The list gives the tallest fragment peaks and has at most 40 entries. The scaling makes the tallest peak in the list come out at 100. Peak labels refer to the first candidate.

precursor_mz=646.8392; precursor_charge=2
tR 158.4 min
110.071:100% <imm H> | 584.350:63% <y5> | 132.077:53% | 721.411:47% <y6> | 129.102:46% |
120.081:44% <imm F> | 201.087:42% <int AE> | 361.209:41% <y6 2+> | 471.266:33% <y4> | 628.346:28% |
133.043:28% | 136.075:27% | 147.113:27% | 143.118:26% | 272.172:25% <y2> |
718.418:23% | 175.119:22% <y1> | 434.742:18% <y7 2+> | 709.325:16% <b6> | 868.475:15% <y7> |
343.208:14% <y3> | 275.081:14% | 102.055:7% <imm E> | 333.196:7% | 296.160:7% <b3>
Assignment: (-17.03)-QIAEFHLQAPR [very strong, 99%]
Modified residues: cyclisation to pyroglutamate on the N-terminus | Molecular formula: C59H89N17O16

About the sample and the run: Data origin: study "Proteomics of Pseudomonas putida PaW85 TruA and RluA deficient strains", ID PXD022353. Sample origin: Pseudomonas putida KT2440. Conditions of this sample: strain: PaW85 (KT2440 isogenic); material: whole cells; genotype: truA deletion; medium: M9 glucose + casamino acids; time: mid-log phase. Enzyme used for proteolysis: trypsin. Data were collected on LTQ Orbitrap XL.